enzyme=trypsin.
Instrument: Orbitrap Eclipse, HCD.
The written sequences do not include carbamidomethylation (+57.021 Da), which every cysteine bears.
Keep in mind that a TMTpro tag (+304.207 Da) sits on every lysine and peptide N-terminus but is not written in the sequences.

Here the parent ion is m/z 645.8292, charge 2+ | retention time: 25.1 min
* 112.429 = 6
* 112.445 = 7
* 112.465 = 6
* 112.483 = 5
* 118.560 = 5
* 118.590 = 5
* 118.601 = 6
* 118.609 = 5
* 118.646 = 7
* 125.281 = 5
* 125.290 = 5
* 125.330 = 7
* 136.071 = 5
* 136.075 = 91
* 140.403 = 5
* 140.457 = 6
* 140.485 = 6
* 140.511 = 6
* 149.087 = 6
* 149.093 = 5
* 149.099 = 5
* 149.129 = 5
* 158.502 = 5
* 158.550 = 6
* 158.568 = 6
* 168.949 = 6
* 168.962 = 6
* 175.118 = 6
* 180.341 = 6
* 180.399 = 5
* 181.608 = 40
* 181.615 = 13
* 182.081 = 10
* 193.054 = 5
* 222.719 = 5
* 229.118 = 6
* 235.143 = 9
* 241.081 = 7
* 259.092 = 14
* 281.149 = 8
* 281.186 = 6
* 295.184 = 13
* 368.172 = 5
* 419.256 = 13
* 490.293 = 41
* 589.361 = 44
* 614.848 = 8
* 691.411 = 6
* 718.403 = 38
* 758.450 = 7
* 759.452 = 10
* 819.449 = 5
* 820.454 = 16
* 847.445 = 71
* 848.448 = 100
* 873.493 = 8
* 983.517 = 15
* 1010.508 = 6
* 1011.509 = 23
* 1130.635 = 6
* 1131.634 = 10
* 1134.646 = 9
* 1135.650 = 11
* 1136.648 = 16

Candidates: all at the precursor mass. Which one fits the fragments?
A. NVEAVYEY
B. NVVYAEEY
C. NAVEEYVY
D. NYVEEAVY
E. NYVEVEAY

The answer is C, NAVEEYVY. b and y ions with a match: 3 for A, 2 for B, 8 for C, 4 for D and 2 for E.

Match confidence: 0.99
Fragment matches:
  182.081 y1
  281.149 y2
  419.256 b1
  490.293 b2
  589.361 b3
  718.403 b4
  847.445 b5
  1010.508 b6
  819.449 a5
  136.075 imm. Y